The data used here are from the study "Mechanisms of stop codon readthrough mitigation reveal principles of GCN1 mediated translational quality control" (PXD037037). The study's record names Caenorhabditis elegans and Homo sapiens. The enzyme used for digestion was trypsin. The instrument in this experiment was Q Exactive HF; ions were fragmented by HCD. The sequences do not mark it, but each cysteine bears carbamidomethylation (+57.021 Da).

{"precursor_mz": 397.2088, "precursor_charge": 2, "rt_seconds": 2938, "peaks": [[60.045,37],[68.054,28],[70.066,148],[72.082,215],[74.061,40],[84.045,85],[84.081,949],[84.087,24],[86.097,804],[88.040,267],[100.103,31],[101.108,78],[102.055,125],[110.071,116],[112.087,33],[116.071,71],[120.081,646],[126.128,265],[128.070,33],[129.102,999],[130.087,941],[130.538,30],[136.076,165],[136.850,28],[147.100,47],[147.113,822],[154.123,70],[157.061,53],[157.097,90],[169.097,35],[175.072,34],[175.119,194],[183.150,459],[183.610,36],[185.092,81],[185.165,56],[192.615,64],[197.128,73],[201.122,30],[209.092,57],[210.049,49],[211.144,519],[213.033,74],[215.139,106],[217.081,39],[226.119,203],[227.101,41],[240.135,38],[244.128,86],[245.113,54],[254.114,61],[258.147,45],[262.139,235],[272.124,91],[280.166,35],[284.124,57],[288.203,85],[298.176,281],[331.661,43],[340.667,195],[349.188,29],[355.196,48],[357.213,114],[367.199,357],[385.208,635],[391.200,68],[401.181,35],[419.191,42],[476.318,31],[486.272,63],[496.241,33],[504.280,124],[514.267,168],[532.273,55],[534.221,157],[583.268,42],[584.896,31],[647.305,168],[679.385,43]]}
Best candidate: SLPYADK (moderate, 70%); else anything else (very weak, 30%)
Observed mass: 792.403 Da
Peak identities: 60.045 a1, 70.066 P immonium, 84.081 K-NH3 immonium, 86.097 L/I immonium, 88.040 D immonium, 101.108 K immonium, 129.102 y1-H2O, 130.087 y1-NH3, 136.076 Y immonium, 147.113 y1, 201.122 b2, 244.128 y2-H2O, 245.113 y2-NH3, 262.139 y2, 280.166 b3-H2O, 298.176 b3, 496.241 y4, 504.280 a5, 514.267 b5-H2O, 532.273 b5, 647.305 b6